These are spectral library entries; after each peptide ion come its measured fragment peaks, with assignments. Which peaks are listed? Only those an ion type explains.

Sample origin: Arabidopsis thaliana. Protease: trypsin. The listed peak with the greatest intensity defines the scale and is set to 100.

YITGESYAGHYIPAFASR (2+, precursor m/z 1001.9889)
```
• 175.119 4 [y1]
• 215.139 3 [internal-IT]
• 249.160 18 [a2]
• 262.150 4 [y2]
• 277.154 10 [b2]
• 288.119 6 [internal-TGE]
• 333.187 9 [y3]
• 375.153 4 [internal-TGES]
• 378.202 5 [b3]
• 480.259 5 [y4]
• 631.318 4 [y6-NH3]
• 633.282 4 [b6-H2O]
• 648.346 100 [y6]
• 676.835 5 [y12++]
• 720.356 23 [y13++]
• 761.431 22 [y7]
• 813.389 16 [y15++]
• 855.405 7 [y16-NH3++]
• 863.912 56 [y16++]
• 924.498 36 [y8]
• 992.974 14 [precursor-H2O++]
• 1061.552 23 [y9]
• 1118.577 49 [y10]
• 1189.617 37 [y11]
• 1242.540 28 [b11]
• 1355.634 44 [b12]
• 1439.697 23 [y13]
• 1726.814 26 [y16]
```
ID confidence: high